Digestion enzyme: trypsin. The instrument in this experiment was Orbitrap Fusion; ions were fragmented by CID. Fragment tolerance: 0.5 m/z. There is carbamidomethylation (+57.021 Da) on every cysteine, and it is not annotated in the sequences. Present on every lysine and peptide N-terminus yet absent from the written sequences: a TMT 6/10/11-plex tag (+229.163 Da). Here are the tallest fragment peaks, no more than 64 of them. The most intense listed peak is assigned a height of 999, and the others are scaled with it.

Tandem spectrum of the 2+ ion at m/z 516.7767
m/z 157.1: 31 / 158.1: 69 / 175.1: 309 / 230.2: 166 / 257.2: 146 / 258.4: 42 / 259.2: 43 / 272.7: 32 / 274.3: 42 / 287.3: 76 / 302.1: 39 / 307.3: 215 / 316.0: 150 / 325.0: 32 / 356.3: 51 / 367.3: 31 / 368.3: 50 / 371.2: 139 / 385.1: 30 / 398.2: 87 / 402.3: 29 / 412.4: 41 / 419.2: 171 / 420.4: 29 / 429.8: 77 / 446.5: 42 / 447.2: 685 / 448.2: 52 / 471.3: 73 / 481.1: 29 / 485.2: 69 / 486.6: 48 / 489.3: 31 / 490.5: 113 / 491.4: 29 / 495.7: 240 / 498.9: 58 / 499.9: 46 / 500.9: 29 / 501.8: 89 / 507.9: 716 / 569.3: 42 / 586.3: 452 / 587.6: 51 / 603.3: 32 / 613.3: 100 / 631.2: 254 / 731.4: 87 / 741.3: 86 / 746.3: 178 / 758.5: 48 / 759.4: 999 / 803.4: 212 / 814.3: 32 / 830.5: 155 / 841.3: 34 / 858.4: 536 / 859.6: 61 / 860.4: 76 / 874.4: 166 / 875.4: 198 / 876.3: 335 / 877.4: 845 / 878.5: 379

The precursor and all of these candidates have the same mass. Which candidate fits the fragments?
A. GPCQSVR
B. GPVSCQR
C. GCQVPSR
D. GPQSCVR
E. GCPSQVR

Answer: E
Matched b and y ions: 8 for A, 5 for B, 6 for C, 7 for D and 11 for E.

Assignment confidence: near certain
Matched peaks: 157.1 y1-H2O, 158.1 y1-NH3, 175.1 y1, 257.2 y2-NH3, 259.2 a1, 274.3 y2, 287.3 b1, 385.1 y3-NH3, 402.3 y3, 419.2 a2, 447.2 b2, 448.2 b2 13C, 471.3 y4-H2O, 489.3 y4, 507.9 parent-H2O^2, 569.3 y5-NH3, 586.3 y5, 603.3 a4, 613.3 b4-H2O, 631.2 b4, 731.4 a5, 741.3 b5-H2O, 746.3 y6, 759.4 b5, 830.5 a6, 841.3 b6-NH3, 858.4 b6